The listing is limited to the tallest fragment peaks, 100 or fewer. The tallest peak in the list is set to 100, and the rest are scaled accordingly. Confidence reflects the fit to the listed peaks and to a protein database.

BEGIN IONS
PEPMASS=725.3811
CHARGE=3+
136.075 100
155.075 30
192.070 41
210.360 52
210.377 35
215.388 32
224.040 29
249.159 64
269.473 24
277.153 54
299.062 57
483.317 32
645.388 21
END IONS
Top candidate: LYIISHADQMTANAANSLLK
Reliability: 60%
Measured neutral mass: 2173.121 Da
Marked peaks: Imm-Y (136.075) | a(2) (249.159) | b(2) (277.153) | y(6) (645.388)

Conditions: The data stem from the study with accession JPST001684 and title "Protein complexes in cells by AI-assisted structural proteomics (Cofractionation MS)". Species: Bacillus subtilis subsp. subtilis str. 168. The sample: strain: 168. Proteins were proteolysed with trypsin. MS/MS acquired on Q Exactive.